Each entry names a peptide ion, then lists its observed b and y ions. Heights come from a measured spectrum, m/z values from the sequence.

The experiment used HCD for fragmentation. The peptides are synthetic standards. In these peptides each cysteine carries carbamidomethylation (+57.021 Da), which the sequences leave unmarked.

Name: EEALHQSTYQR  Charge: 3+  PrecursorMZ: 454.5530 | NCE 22
152.09; 6 (y2++)
175.12; 50 (y1)
233.62; 109 (y3++)
259.09; 47 (b2)
284.15; 30 (y4++)
303.18; 239 (y2)
327.66; 19 (y5++)
330.13; 4 (b3)
354.67; 3 (b6++)
391.69; 21 (y6++)
443.21; 123 (b4)
460.22; 666 (y7++)
466.24; 673 (y3)
516.76; 395 (y8++)
552.28; 999 (y9++)
567.29; 200 (y4)
580.27; 17 (b5)
616.80; 70 (y10++)
654.32; 87 (y5)
782.38; 60 (y6)
795.36; 2 (b7)
919.44; 5 (y7)

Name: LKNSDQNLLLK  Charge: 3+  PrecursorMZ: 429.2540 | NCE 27
147.11; 999 (y1)
242.19; 338 (b2)
243.69; 48 (y4++)
260.20; 968 (y2)
279.65; 372 (b5++)
300.71; 21 (y5++)
343.68; 93 (b6++)
356.23; 95 (b3)
364.74; 39 (y6++)
373.28; 970 (y3)
400.70; 145 (b7++)
443.26; 194 (b4)
457.24; 52 (b8++)
486.36; 597 (y4)
513.78; 43 (b9++)
558.29; 402 (b5)
586.84; 722 (y10++)
600.41; 778 (y5)
686.35; 142 (b6)
728.47; 195 (y6)
800.39; 375 (b7)
913.47; 179 (b8)
930.53; 75 (y8)
1026.56; 85 (b9)
1044.57; 77 (y9)

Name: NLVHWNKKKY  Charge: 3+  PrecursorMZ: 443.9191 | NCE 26
182.08; 35 (y1)
228.13; 112 (b2)
283.69; 5 (y4++)
310.18; 54 (y2)
327.20; 20 (b3)
340.71; 9 (y5++)
433.75; 42 (y6++)
464.26; 9 (b4)
502.28; 317 (y7++)
510.79; 6 (b8++)
551.81; 999 (y8++)
566.37; 11 (y4)
608.35; 193 (y9++)
650.34; 5 (b5)
680.41; 18 (y5)
764.38; 4 (b6)
866.49; 68 (y6)
1003.55; 5 (y7)

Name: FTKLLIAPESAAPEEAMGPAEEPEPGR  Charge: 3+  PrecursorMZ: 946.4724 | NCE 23
175.12; 37 (y1)
232.14; 21 (y2)
249.12; 19 (b2)
278.15; 17 (y5++)
329.19; 577 (y3)
377.22; 31 (b3)
458.24; 31 (y4)
490.30; 67 (b4)
491.24; 628 (y9++)
507.31; 23 (b9++)
519.75; 429 (y10++)
550.82; 41 (b10++)
555.29; 865 (y5)
585.27; 152 (y11++)
586.34; 34 (b11++)
603.39; 143 (b5)
620.78; 48 (y12++)
621.86; 64 (b12++)
684.33; 324 (y6)
716.47; 378 (b6)
734.91; 16 (b14++)
787.51; 469 (b7)
798.35; 671 (y15++)
813.37; 217 (y7)
833.87; 91 (y16++)
834.95; 153 (b16++)
884.41; 96 (y8)
900.47; 74 (b17++)
928.98; 75 (b18++)
981.46; 822 (y9)
1013.60; 29 (b9)
1025.95; 132 (y20++)
1038.49; 999 (y10)
1061.47; 102 (y21++)
1077.54; 18 (b21++)
1100.64; 29 (b10)
1169.53; 291 (y11)
1171.67; 50 (b11)
1240.56; 145 (y12)
1242.71; 378 (b12)
1369.61; 62 (y13)
1468.80; 15 (b14)
1498.65; 36 (y14)
1595.70; 224 (y15)
1666.74; 20 (y16)
1668.88; 37 (b16)
1799.92; 35 (b17)

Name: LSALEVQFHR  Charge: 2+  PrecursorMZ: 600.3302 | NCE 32
175.12; 448 (y1)
201.12; 305 (b2)
272.16; 316 (b3)
312.18; 177 (y2)
343.69; 45 (y5++)
385.24; 72 (b4)
408.21; 56 (y6++)
459.25; 324 (y3)
464.75; 200 (y7++)
500.27; 292 (y8++)
514.29; 53 (b5)
543.79; 251 (y9++)
587.30; 498 (y4)
613.36; 32 (b6)
686.37; 733 (y5)
815.42; 999 (y6)
928.50; 415 (y7)
999.54; 384 (y8)
1086.57; 221 (y9)